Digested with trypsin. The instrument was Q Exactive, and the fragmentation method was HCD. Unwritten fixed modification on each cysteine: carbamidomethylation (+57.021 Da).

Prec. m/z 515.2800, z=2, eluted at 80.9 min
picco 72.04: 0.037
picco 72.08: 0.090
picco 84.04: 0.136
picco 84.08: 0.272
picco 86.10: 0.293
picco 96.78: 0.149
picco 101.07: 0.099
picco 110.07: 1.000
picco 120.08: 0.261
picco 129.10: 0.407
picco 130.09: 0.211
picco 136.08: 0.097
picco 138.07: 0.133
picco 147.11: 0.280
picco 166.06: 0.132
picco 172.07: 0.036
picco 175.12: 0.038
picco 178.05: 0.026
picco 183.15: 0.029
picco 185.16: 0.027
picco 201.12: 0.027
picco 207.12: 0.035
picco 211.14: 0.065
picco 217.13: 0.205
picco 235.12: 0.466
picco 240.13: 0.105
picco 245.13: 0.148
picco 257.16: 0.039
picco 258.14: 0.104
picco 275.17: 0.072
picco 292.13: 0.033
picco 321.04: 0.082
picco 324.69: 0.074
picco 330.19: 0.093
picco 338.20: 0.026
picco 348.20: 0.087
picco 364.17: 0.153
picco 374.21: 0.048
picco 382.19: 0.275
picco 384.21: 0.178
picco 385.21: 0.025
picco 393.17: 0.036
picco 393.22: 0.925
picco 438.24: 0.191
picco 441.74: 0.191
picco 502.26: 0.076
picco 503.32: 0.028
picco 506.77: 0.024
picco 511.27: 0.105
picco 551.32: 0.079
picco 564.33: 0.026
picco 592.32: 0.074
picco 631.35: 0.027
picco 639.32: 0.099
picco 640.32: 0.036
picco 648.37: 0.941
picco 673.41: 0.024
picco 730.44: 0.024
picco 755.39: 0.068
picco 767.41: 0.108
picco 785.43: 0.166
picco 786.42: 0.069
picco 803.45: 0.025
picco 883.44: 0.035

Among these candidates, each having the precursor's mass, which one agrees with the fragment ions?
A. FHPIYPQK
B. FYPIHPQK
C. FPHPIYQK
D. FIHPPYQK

C, i.e. FPHPIYQK. The b and y ions that match come to 8 for A, 5 for B, 14 for C and 8 for D.

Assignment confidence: very high, 99%
Annotation:
84.04 → imm. Q-NH3
84.08 → imm. K-NH3
86.10 → imm. L/I
101.07 → imm. Q
110.07 → imm. H
120.08 → imm. F
129.10 → y1-H2O
130.09 → y1-NH3
136.08 → imm. Y
147.11 → y1
183.15 → internal PI-CO
207.12 → internal PH-CO
211.14 → internal PI
217.13 → a2
235.12 → internal PH
245.13 → b2
257.16 → y2-H2O
258.14 → y2-NH3
275.17 → y2
292.13 → internal YQ
324.69 → y5++
348.20 → internal HPI
364.17 → b3-H2O
382.19 → b3
393.22 → y6++
438.24 → y3
441.74 → y7++
502.26 → internal PIYQ
511.27 → internal HPIY
551.32 → y4
564.33 → a5
592.32 → b5
631.35 → y5-NH3
648.37 → y5
755.39 → b6
785.43 → y6
883.44 → b7